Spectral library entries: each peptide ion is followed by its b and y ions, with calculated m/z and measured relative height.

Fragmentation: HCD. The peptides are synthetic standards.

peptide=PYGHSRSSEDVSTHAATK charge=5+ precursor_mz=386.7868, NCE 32
147.1128 ... 37 "y1" / 228.1055 ... 12 "b4²⁺" / 248.1605 ... 42 "y2" / 261.1234 ... 16 "b2" / 264.1505 ... 52 "y5²⁺" / 314.6743 ... 27 "y6²⁺" / 318.1448 ... 7 "b3" / 319.1976 ... 24 "y3" /
334.4860 ... 16 "b9³⁺" / 349.6721 ... 7 "b6²⁺" / 358.1903 ... 47 "y7²⁺" / 372.8283 ... 15 "b10³⁺" / 390.2347 ... 63 "y4" / 436.7041 ... 18 "b8²⁺" / 501.2254 ... 33 "b9²⁺" / 514.2307 ... 7 "b14³⁺" /
527.2936 ... 38 "y5" / 558.7389 ... 100 "b10²⁺" / 608.2731 ... 7 "b11²⁺" / 628.3413 ... 12 "y6" / 715.3734 ... 33 "y7" / 785.3689 ... 7 "b7"

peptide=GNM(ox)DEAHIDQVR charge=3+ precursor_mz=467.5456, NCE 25
172.0717 ... 19 "b2" / 175.1190 ... 12 "y1" / 274.1874 ... 1 "y2" / 315.6821 ... 2 "y5²⁺" / 319.1071 ... 3 "b3" / 384.2116 ... 13 "y6²⁺" / 402.2459 ... 6 "y3" / 419.7301 ... 29 "y7²⁺" /
484.2514 ... 24 "y8²⁺" / 517.2729 ... 22 "y4" / 541.7649 ... 69 "y9²⁺" / 615.2826 ... 100 "y10²⁺" / 630.3569 ... 18 "y5" / 767.4158 ... 2 "y6"

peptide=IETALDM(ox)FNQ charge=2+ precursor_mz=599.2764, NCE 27
147.0764 ... 100 "y1" / 243.1339 ... 34 "b2" / 261.1194 ... 15 "y2" / 344.1816 ... 9 "b3" / 408.1878 ... 6 "y3" / 415.2187 ... 12 "b4" / 528.3028 ... 7 "b5" / 555.2231 ... 4 "y4" /
643.3297 ... 4 "b6" / 670.2501 ... 6 "y5" / 955.4189 ... 4 "y8"

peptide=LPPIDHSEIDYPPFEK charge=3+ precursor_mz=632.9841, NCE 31
147.1128 ... 16 "y1" / 211.1441 ... 53 "b2" / 276.1554 ... 6 "y2" / 309.1683 ... 4 "y5²⁺" / 380.7030 ... 2 "b7²⁺" / 520.2766 ... 15 "y4" / 559.2798 ... 4 "b10²⁺" / 617.3293 ... 45 "y5" /
640.8115 ... 3 "b11²⁺" / 681.3223 ... 6 "y11²⁺" / 738.8357 ... 15 "y12²⁺" / 780.3926 ... 20 "y6" / 795.3777 ... 7 "y13²⁺" / 843.9041 ... 100 "y14²⁺" / 892.4305 ... 5 "y15²⁺" / 895.4196 ... 12 "y7" /
1008.5037 ... 4 "y8" / 1224.5782 ... 5 "y10"

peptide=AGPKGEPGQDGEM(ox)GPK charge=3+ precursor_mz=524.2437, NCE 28
129.0659 ... 10 "b2" / 147.1128 ... 2 "y1" / 226.1186 ... 2 "b3" / 244.1656 ... 4 "y2" / 270.6425 ... 1 "b6²⁺" / 301.1870 ... 9 "y3" / 317.6469 ... 3 "y6²⁺" / 319.1689 ... 13 "b7²⁺" /
347.6796 ... 34 "b8²⁺" / 354.2136 ... 3 "b4" / 375.1603 ... 12 "y7²⁺" / 411.7089 ... 22 "b9²⁺" / 439.1896 ... 11 "y8²⁺" / 448.2224 ... 11 "y4" / 469.2223 ... 13 "b10²⁺" / 497.7331 ... 3 "b11²⁺" /
516.2267 ... 20 "y10²⁺" / 540.2776 ... 100 "b6" / 562.2543 ... 2 "b12²⁺" / 577.2650 ... 8 "y5" / 634.2865 ... 46 "y6" / 635.7720 ... 1 "b13²⁺" / 637.3304 ... 3 "b7" / 673.3063 ... 1 "y13²⁺" /
694.3519 ... 51 "b8" / 721.8326 ... 6 "y14²⁺" / 749.3134 ... 95 "y7" / 822.4105 ... 8 "b9" / 877.3720 ... 8 "y8" / 934.3935 ... 5 "y9" / 937.4374 ... 1 "b10"

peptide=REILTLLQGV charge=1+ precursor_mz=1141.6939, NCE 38
118.0863 ... 11 "y1" / 286.1510 ... 90 "b2" / 399.2350 ... 50 "b3" / 512.3191 ... 53 "b4" / 613.3668 ... 70 "b5" / 726.4509 ... 76 "b6" / 839.5349 ... 100 "b7" / 967.5935 ... 48 "b8" /
1024.6150 ... 48 "b9"

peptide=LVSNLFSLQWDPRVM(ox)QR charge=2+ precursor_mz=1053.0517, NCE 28
175.1190 ... 5 "y1" / 414.2347 ... 3 "b4" / 527.3188 ... 4 "b5" / 674.3872 ... 5 "b6" / 761.4192 ... 3 "b7" / 802.4352 ... 100 "y6" / 874.5033 ... 5 "b8" / 917.4622 ... 2 "y7" /
1002.5618 ... 9 "b9" / 1188.6411 ... 3 "b10" / 1303.6681 ... 31 "b11"

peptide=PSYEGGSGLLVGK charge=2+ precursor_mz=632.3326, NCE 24
147.1128 ... 14 "y1" / 185.0921 ... 94 "b2" / 204.1343 ... 100 "y2" / 303.2027 ... 40 "y3" / 348.1554 ... 35 "b3" / 416.2867 ... 17 "y4" / 477.1980 ... 77 "b4" / 534.2195 ... 8 "b5" /
540.2902 ... 21 "y11²⁺" / 583.8062 ... 7 "y12²⁺" / 586.3923 ... 12 "y6" / 591.2409 ... 2 "b6" / 673.4243 ... 10 "y7" / 678.2729 ... 4 "b7" / 730.4457 ... 19 "y8" / 787.4672 ... 87 "y9" /
848.3785 ... 11 "b9" / 916.5098 ... 45 "y10" / 961.4625 ... 15 "b10" / 1060.5310 ... 22 "b11" / 1079.5731 ... 51 "y11" / 1117.5524 ... 3 "b12" / 1166.6052 ... 39 "y12"